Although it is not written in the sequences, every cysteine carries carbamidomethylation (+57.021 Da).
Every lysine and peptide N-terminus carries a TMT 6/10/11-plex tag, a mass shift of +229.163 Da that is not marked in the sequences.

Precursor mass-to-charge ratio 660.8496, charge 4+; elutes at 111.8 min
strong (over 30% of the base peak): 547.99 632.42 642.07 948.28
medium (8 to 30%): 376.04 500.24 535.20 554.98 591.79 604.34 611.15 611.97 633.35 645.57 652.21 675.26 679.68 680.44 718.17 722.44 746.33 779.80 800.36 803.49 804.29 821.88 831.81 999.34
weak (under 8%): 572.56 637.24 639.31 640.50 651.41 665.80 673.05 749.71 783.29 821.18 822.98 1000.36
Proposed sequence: AAVFGAPGHALHPGEPALGEVEER
Chance of being right: 90%
Competing matches: none
Elemental formula: C115[13C]4H183N32[15N]O35
Share of listed intensity explained: 56%
Neutral mass: 2639.369 Da
Order taken from the database: A1-G5, P7-A10, P13-E15, P16-L18, G19-E22, E23-R24
Fragment matches: y6 = 718.17, y9 = 999.34, y9++ = 500.24, y12++ = 642.07, y18++ = 948.28, y18+++ = 632.42, b5 = 675.26, b6 = 746.33, b10++ = 554.98, b11++ = 611.15, b12++ = 679.68, b15++ = 821.88, b15+++ = 547.99, b22+++ = 779.80, y9 13C = 1000.36

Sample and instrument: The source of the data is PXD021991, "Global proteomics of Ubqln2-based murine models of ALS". The study covers Homo sapiens and Mus musculus. Conditions of this sample: material: hippocampus; tmt channels: Ubqln2 knockout and wild type littermates mixed; method: TMT10-plex SPS-MS3, Orbitrap Fusion; fraction: 6. Proteolysis was carried out with trypsin. Fragmentation | CID. The fragment scans are low resolution (about ±0.5 m/z).